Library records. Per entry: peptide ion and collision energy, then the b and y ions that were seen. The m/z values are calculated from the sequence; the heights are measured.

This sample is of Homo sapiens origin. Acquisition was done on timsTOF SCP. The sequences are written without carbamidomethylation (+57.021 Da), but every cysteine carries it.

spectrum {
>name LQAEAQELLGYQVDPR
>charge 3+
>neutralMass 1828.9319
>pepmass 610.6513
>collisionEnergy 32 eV
"Product m/z","Rel. Int. [%]","ion"
"272.172","100","y(2)"
"834.410","55","y(7)"
"242.150","52","b(2)"
"474.251","44","y(8)^2+"
"614.326","44","y(5)"
"770.368","39","b(7)"
"442.230","39","b(4)"
"777.389","36","y(6)"
"513.267","32","b(5)"
"387.199","29","y(3)"
"947.495","29","y(8)"
"883.452","25","b(8)"
"486.267","24","y(4)"
"1053.557","21","b(10)"
"1060.579","21","y(9)"
"641.325","14","b(6)"
}

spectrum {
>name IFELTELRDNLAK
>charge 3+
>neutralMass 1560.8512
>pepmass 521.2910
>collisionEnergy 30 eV
"Product m/z","Rel. Int. [%]","ion"
"218.150","100","y(2)"
"445.277","83","y(4)"
"724.891","76","y(12)^2+"
"651.357","67","y(11)^2+"
"586.835","61","y(10)^2+"
"1059.579","40","y(9)"
"958.532","10","y(8)"
}

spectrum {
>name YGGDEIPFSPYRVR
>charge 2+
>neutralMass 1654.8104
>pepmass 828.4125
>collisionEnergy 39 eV
"Product m/z","Rel. Int. [%]","ion"
"522.183","100","b(5)"
"393.140","97","b(4)"
"635.267","92","b(6)"
"690.405","55","y(5)"
"1021.558","44","y(8)"
"732.320","42","b(7)"
}

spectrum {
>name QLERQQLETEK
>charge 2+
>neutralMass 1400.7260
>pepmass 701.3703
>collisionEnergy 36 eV
"Product m/z","Rel. Int. [%]","ion"
"371.193","100","b(3)"
"1126.585","92","b(9)"
"1025.537","79","b(8)"
"377.203","64","y(3)"
"896.495","64","b(7)"
"527.294","61","b(4)"
"747.388","59","y(6)"
"1273.675","58","y(10)"
"619.330","56","y(5)"
"506.246","51","y(4)"
"276.155","49","y(2)"
"1031.548","49","y(8)"
"783.411","45","b(6)"
"1255.628","24","b(10)"
"875.447","19","y(7)"
}

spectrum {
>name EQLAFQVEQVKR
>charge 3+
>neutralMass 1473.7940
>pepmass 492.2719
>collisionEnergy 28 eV
"Product m/z","Rel. Int. [%]","ion"
"517.293","100","y(8)^2+"
"443.759","57","y(7)^2+"
"330.195","54","y(5)^2+"
"659.383","47","y(5)"
"758.452","46","y(6)"
"530.341","38","y(4)"
"552.812","37","y(9)^2+"
"258.108","32","b(2)"
"379.730","30","y(6)^2+"
"402.282","30","y(3)"
"609.354","30","y(10)^2+"
"371.193","28","b(3)"
"886.510","27","y(7)"
"303.214","26","y(2)"
"1033.579","22","y(8)"
"816.425","21","b(7)"
"589.298","17","b(5)"
"442.230","11","b(4)"
}

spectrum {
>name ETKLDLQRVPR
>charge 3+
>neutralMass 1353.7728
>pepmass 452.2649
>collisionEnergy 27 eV
"Product m/z","Rel. Int. [%]","ion"
"384.746","100","y(6)^2+"
"498.801","100","y(8)^2+"
"442.259","74","y(7)^2+"
"613.372","46","y(10)^2+"
"562.849","37","y(9)^2+"
"231.098","25","b(2)"
"587.304","18","b(5)"
}

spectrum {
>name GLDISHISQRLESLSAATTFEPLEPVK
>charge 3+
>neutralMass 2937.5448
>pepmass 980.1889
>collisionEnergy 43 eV
"Product m/z","Rel. Int. [%]","ion"
"343.234","100","y(3)"
"623.315","88","b(6)"
"486.256","86","b(5)"
"940.497","86","b(18)^2+"
"775.420","75","b(14)^2+"
"811.456","74","y(7)"
"889.973","69","b(17)^2+"
"1059.572","68","y(9)"
"472.277","67","y(4)"
"1158.626","61","y(21)^2+"
"682.413","49","y(6)"
"736.399","46","b(7)"
}

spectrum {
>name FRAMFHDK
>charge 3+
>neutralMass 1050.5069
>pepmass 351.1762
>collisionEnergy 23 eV
"Product m/z","Rel. Int. [%]","ion"
"453.208","100","b(7)^2+"
"304.177","80","b(2)"
"375.214","74","b(3)"
"399.199","61","y(3)"
"506.254","57","b(4)"
"546.267","49","y(4)"
"653.323","45","b(5)"
}

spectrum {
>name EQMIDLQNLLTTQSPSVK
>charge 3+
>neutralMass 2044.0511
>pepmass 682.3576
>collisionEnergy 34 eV
"Product m/z","Rel. Int. [%]","ion"
"645.357","100","y(6)"
"258.108","81","b(2)"
"847.452","80","y(8)"
"746.404","72","y(7)"
"424.230","66","y(8)^2+"
"517.298","63","y(5)"
"1073.620","59","y(10)"
"480.772","58","y(9)^2+"
"389.149","57","b(3)"
"594.335","56","y(11)^2+"
"1085.530","52","b(9)"
"617.260","47","b(5)"
"373.706","42","y(7)^2+"
"972.445","37","b(8)"
"858.403","34","b(7)"
"730.344","25","b(6)"
"333.213","22","y(3)"
"1198.614","21","b(10)"
"502.233","21","b(4)"
"430.266","19","y(4)"
"960.536","10","y(9)"
}

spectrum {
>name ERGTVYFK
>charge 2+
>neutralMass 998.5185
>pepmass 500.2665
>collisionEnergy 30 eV
"Product m/z","Rel. Int. [%]","ion"
"543.289","100","b(5)"
"706.352","88","b(6)"
"294.181","69","y(2)"
"556.313","60","y(4)"
"853.420","47","b(7)"
"444.220","45","b(4)"
"457.245","44","y(3)"
"714.382","22","y(6)"
}

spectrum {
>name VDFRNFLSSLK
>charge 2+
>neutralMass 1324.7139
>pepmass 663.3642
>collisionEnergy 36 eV
"Product m/z","Rel. Int. [%]","ion"
"434.261","100","y(4)"
"518.272","66","b(4)"
"979.500","65","b(8)"
"892.468","63","b(7)"
"1066.532","40","b(9)"
"1179.616","36","b(10)"
"694.413","24","y(6)"
}